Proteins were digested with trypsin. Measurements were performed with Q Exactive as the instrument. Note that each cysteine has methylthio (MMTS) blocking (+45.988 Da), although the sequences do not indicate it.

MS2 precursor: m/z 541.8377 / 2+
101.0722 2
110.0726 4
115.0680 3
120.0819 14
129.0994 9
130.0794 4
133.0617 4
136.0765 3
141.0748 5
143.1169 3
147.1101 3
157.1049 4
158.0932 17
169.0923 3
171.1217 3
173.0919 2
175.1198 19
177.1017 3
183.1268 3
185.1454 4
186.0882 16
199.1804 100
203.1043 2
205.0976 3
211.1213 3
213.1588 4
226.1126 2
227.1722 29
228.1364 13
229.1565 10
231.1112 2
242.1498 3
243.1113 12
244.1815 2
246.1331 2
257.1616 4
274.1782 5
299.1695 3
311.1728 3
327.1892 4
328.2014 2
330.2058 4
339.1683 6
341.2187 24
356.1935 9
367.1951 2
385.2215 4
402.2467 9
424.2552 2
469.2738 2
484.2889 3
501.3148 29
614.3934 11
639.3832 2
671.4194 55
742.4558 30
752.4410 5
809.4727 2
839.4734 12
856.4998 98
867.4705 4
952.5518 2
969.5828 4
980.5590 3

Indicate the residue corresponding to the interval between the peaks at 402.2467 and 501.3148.
Difference 99.0681, in line with valine (V) (residue mass 99.0684).

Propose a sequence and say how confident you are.
#1 LINAGIVQVR, firm, 99%

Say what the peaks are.
immonium Q at 101.07; y1-17 at 158.09; y1 at 175.12; int(NA) at 186.09; a2 at 199.18; int(IV) at 213.16; b2 at 227.17; int(IN) at 228.14; int(AGI) at 242.15; y2-17 at 257.16; int(INA) at 299.17; b3 at 341.22; int(INAG) at 356.19; y3-17 at 385.22; y3 at 402.25; b5 at 469.27; y4-17 at 484.29; y4 at 501.31; y5 at 614.39; y6 at 671.42; y7 at 742.46; y8-17 at 839.47; y8 at 856.50; y9-17 at 952.55; y9 at 969.58

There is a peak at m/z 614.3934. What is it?
The annotation at m/z 614.3934 is y5, which stands for the last 5 residues (IVQVR), charge 1+.

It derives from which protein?
STI1 domain-containing protein (KY290_035441, A0ABQ7U7W9), residues 570 to 579.

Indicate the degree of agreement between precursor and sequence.
The mass error is +0.1 ppm, as the calculated m/z is 541.8377.

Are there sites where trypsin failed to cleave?
Count: 0.